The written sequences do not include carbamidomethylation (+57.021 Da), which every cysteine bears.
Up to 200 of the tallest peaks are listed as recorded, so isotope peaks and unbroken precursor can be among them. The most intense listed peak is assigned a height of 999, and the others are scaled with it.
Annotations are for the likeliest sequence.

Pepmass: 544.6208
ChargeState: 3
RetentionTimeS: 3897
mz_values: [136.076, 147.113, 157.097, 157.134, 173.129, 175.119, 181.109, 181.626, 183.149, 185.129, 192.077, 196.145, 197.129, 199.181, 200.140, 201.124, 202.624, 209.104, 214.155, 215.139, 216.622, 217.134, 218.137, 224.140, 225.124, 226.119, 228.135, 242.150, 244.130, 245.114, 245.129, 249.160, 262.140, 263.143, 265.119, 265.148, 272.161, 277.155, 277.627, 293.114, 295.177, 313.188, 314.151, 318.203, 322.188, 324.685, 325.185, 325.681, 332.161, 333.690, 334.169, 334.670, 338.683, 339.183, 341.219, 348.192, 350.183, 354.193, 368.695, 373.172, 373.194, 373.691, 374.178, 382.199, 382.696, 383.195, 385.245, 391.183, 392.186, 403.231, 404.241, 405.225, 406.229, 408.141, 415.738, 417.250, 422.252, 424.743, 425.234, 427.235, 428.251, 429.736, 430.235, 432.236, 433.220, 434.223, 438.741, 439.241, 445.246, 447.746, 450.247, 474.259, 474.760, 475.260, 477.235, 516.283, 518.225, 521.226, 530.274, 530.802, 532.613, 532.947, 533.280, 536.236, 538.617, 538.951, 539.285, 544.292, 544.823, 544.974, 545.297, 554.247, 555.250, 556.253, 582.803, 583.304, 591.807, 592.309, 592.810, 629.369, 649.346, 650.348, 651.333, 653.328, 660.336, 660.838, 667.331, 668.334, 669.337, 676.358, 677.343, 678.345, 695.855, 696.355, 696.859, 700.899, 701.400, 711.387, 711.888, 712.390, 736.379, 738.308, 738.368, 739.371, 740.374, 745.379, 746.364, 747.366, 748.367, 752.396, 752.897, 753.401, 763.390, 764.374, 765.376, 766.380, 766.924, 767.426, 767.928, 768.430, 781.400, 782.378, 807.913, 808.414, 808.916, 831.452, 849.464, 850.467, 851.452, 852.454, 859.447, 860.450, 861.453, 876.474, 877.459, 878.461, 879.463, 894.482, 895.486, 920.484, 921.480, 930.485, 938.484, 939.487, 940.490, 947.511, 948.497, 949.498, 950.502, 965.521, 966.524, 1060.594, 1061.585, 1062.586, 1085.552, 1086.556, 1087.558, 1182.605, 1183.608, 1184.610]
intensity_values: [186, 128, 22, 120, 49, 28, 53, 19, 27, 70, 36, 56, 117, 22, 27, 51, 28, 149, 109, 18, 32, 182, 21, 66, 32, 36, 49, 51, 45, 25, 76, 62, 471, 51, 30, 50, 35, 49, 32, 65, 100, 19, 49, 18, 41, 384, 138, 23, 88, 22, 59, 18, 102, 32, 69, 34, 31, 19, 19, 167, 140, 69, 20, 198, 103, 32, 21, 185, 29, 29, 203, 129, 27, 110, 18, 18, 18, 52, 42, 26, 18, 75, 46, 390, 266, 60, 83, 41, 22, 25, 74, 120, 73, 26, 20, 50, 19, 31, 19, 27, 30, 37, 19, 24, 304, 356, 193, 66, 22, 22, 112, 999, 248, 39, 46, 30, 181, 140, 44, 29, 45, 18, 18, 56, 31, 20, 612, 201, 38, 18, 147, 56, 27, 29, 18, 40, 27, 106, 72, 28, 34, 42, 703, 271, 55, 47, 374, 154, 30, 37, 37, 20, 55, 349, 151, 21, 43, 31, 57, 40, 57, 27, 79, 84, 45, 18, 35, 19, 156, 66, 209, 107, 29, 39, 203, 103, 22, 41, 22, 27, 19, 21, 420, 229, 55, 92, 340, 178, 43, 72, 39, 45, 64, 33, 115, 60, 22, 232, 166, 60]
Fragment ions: 136.076 -> imm Y, 147.113 -> y1, 157.134 -> internal LA-CO, 173.129 -> internal SL-CO, 181.109 -> internal AH-CO, 185.129 -> internal LA, 201.124 -> internal SL, 209.104 -> internal AH, 214.155 -> a2, 216.622 -> b4-H2O++, 217.134 -> internal PF-CO, 218.137 -> internal PF-CO iso1, 224.140 -> b2-H2O, 225.124 -> b2-NH3, 242.150 -> b2, 244.130 -> y2-H2O, 245.114 -> y2-NH3, 245.129 -> internal PF, 249.160 -> internal IY-CO, 262.140 -> y2, 263.143 -> y2 iso1, 265.119 -> internal YE-CO, 265.148 -> b5-H2O++, 272.161 -> internal SLA, 277.155 -> internal IY, 277.627 -> y4++, 293.114 -> internal YE, 295.177 -> b3-H2O, 313.188 -> b3, 314.151 -> internal PFS-H2O, 322.188 -> internal LAH, 332.161 -> internal PFS, 334.169 -> y5++, 334.670 -> y5++ iso1, 338.683 -> b6-H2O++, 339.183 -> b6-H2O++ iso1, 348.192 -> internal FSL, 373.172 -> y3-H2O, 374.178 -> y3-H2O iso1, 382.199 -> b7-H2O++, 382.696 -> b7-H2O++ iso1, 383.195 -> b7-H2O++ iso2, 385.245 -> internal SLAI, 391.183 -> y3, 392.186 -> y3 iso1, 408.141 -> internal YED, 422.252 -> a4, 432.236 -> b4-H2O, 433.220 -> b4-NH3, 434.223 -> b4-NH3 iso1, 438.741 -> b8-H2O++, 439.241 -> b8-H2O++ iso1, 445.246 -> internal PFSL, 447.746 -> b8++, 450.247 -> b4, 474.259 -> b9-H2O++, 474.760 -> b9-H2O++ iso1, 475.260 -> b9-H2O++ iso2, 477.235 -> internal AIYE, 516.283 -> internal PFSLA, 521.226 -> internal IYED, 530.274 -> b5-NH3, 530.802 -> b10-H2O++, 536.236 -> y4-H2O, 538.617 -> parent-H2O+++, 538.951 -> parent-H2O+++ iso1, 539.285 -> parent-H2O+++ iso2, 554.247 -> y4, 555.250 -> y4 iso1, 556.253 -> y4 iso2, 582.803 -> y10-H2O++, 583.304 -> y10-H2O++ iso1, 591.807 -> y10++, 592.309 -> y10++ iso1, 592.810 -> y10++ iso2, 629.369 -> internal PFSLAI, 651.333 -> y11-H2O++, 660.336 -> y11++, 660.838 -> y11++ iso1, 667.331 -> y5, 668.334 -> y5 iso1, 669.337 -> y5 iso2, 676.358 -> b6-H2O, 677.343 -> b6-NH3, 678.345 -> b6-NH3 iso1, 695.855 -> y12++, 696.355 -> y12++ iso1, 696.859 -> y12++ iso2, 738.368 -> y6, 739.371 -> y6 iso1, 740.374 -> y6 iso2, 752.396 -> y13++, 752.897 -> y13++ iso1, 753.401 -> a7, 763.390 -> b7-H2O, 764.374 -> b7-NH3, 765.376 -> b7-NH3 iso1, 766.380 -> b7-NH3 iso2, 781.400 -> b7, 851.452 -> y7, 852.454 -> y7 iso1, 876.474 -> b8-H2O, 877.459 -> b8-NH3, 878.461 -> b8-NH3 iso1, 879.463 -> b8-NH3 iso2, 894.482 -> b8, 895.486 -> b8 iso1, 938.484 -> y8, 939.487 -> y8 iso1, 940.490 -> y8 iso2, 947.511 -> b9-H2O, 948.497 -> b9-NH3, 949.498 -> b9-NH3 iso1, 950.502 -> b9-NH3 iso2, 965.521 -> b9, 966.524 -> b9 iso1, 1060.594 -> b10-H2O, 1061.585 -> b10-NH3, 1062.586 -> b10-NH3 iso1, 1085.552 -> y9, 1086.556 -> y9 iso1, 1087.558 -> y9 iso2, 1182.605 -> y10, 1183.608 -> y10 iso1, 1184.610 -> y10 iso2
Possible sequences:
  QLAHPFSLAIYEDK: 0.99
PTMs: none | Chemical formula: C76H114N18O22 | Calculated mass: 1630.8355 Da | Precursor error: +3.1 ppm

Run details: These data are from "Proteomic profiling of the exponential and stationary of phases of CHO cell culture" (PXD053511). The sample was taken from Cricetulus griseus. Conditions of this sample: strain: CHO-K1GS (non-antibody producing); material: cell pellet; medium: CD FortiCHO with 4 mM L-glutamine; treatment: cycloheximide before harvest; dose: 100 µg/ml for 5 min; time: 96 h (exponential phase). Digestion enzyme: trypsin. Spectra were recorded on Orbitrap Eclipse using HCD fragmentation.